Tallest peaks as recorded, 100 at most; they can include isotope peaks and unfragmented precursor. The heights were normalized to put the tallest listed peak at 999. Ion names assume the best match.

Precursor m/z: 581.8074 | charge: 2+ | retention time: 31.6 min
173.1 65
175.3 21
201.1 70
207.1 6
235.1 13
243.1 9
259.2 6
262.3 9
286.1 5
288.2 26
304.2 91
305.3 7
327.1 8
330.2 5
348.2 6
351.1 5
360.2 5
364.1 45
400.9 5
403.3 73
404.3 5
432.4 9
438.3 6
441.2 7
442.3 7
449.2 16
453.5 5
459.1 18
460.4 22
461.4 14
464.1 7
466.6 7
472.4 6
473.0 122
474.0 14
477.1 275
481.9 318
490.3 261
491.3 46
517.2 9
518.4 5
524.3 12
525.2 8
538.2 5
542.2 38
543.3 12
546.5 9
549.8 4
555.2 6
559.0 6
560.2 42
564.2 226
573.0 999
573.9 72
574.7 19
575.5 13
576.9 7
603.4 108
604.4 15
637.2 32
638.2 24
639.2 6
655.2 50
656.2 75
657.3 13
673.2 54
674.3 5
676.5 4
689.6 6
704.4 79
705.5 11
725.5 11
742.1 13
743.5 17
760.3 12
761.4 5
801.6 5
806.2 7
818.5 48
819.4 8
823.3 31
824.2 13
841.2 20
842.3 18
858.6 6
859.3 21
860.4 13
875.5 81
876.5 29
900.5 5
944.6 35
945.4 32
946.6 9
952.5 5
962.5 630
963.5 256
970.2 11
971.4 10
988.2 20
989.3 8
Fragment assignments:
173.1,a2
175.3,y1
201.1,b2
288.2,b3
304.2,y2
403.3,y3
404.3,y3 isotope
473.0,y9-H2O²⁺
481.9,y9²⁺
490.3,y4
491.3,y4 isotope
542.2,b6-H2O
560.2,b6
573.0,prec-H2O²⁺
603.4,y5
604.4,y5 isotope
656.2,b7-NH3
657.3,b7-NH3 isotope
673.2,b7
674.3,b7 isotope
704.4,y6
705.5,y6 isotope
818.5,y7
819.4,y7 isotope
875.5,y8
876.5,y8 isotope
944.6,y9-H2O
962.5,y9
963.5,y9 isotope
Likeliest peptide: SISGNTLSVER
Match confidence: firm, 99%
Other candidates: none close
Bond coverage: 9 of 10 | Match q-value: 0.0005 | Neutral mass: 1161.600 Da | Residues the ladder does not order: S1-I2

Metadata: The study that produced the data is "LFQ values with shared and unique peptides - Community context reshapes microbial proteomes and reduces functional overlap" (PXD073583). Conditions of this sample: medium: YCFA medium. Protein cleavage by trypsin. Spectra were acquired by CID fragmentation. Expect fragment mass errors of up to 0.5 m/z.